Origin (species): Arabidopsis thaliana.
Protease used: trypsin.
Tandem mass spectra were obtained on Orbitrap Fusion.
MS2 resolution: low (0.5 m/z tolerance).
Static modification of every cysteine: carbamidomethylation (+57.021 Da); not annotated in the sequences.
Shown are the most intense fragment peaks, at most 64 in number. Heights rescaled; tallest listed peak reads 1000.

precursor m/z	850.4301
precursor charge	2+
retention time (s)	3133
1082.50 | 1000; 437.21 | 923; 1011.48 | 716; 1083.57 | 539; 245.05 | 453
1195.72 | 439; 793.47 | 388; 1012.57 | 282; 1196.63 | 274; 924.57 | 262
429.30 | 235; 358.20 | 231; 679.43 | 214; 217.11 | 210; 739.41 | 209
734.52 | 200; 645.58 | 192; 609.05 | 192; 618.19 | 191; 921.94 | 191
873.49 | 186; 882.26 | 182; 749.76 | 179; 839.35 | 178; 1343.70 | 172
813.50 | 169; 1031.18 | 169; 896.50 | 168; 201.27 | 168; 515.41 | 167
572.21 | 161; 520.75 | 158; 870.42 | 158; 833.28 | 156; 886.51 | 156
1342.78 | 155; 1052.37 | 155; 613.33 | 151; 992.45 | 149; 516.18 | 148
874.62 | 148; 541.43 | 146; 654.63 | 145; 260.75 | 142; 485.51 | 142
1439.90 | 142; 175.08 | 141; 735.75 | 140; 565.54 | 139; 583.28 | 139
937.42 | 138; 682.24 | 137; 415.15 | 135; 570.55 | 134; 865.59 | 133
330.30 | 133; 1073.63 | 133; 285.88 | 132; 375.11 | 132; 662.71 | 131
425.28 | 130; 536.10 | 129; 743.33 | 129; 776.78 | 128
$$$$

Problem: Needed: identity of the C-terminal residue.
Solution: R = arginine.

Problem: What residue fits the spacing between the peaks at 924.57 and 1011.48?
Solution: Peak-to-peak difference 86.91; matches serine (S), residue mass 87.03.

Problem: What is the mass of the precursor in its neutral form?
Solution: 1698.846 Da. Working: subtract the proton mass 1.00728 from the m/z, then multiply by 2.

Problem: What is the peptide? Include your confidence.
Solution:
* EMPFIASMGIYVVSR (prob. 99%)

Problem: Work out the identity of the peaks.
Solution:
  1082.50 y10
  1011.48 y9
  1083.57 y10 iso1
  245.05 y2-17
  1195.72 y11
  793.47 y7
  1012.57 y9 iso1
  1196.63 y11 iso1
  924.57 y8
  358.20 b3
  618.19 b5
  1342.78 y12
  1439.90 y13
  175.08 y1
  330.30 a3

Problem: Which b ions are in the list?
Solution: b3 and b5.

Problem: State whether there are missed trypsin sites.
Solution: None were missed.